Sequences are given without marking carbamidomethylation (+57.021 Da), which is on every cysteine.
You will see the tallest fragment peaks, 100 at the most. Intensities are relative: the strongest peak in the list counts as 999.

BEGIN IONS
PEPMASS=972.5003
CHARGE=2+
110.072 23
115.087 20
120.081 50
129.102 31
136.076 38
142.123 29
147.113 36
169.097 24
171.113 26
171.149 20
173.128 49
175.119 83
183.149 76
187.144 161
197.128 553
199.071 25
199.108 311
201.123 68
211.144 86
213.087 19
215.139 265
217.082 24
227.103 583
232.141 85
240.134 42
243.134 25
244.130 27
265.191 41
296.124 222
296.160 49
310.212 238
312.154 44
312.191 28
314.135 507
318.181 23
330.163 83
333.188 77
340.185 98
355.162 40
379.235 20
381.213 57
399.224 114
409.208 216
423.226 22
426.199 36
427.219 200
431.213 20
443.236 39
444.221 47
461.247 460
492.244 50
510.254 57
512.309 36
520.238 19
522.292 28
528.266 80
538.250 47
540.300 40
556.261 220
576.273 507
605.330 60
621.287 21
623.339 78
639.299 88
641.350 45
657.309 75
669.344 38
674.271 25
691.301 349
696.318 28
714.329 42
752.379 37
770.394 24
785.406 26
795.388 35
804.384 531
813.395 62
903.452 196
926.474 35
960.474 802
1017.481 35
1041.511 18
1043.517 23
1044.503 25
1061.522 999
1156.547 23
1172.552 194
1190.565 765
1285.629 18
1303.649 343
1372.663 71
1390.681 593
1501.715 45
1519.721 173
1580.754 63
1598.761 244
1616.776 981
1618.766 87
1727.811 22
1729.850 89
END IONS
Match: ITLPESLETGVIDDQTGR
Certainty: 99%
Formula: C82H138N22O32
Calculated mass: 1942.9848 Da
Precursor mass error: +0.7 ppm
Intensity explained: 85%
Order not fixed by the main ion series: I1-T2
Fragment ions: 1061.522 y10; 1616.776 y15; 960.474 y9; 1190.565 y11; 1390.681 y13; 227.103 internal PE; 197.128 b2-H2O; 804.384 y7; 314.135 internal PES; 576.273 y5; 461.247 y4; 691.301 y6; 1303.649 y12; 199.108 internal PE-CO; 215.139 b2; 1598.761 y15-H2O; 310.212 b3-H2O; 296.124 internal PES-H2O; 556.261 internal PESLE; 427.219 internal LPES; 903.452 y8; 1172.552 y11-H2O; 1519.721 y14; 187.144 a2; 340.185 internal LPE; 1729.850 y16; 211.144 internal LP; 232.141 y2; 330.163 internal ESL; 175.119 y1; 623.339 b6-H2O; 333.188 y3; 183.149 internal LP-CO; 657.309 internal PESLET; 1372.663 y13-H2O; 201.123 internal SL; 173.128 internal SL-CO; 444.221 y4-NH3; 1501.715 y14-H2O; 641.350 b6; 312.154 internal ESL-H2O; 443.236 y4-H2O; 312.191 internal TLP; 243.134 internal LE; 674.271 y6-NH3; 1044.503 y10-NH3; 199.071 internal ES-H2O; 217.082 internal ES; 1043.517 y10-H2O; 431.213 internal SLET; 1285.629 y12-H2O

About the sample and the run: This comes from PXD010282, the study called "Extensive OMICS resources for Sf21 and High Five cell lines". Organisms in this study: Spodoptera frugiperda and Trichoplusia ni. The sample: strain: Sf21; material: cells; extract: tryptic peptides, high pH reversed-phase prefractionated; method: MaxQuant Andromeda peak list, HCD FTMS. The digesting enzyme was trypsin. Charge deconvolution was applied to those fragments whose charge was readable.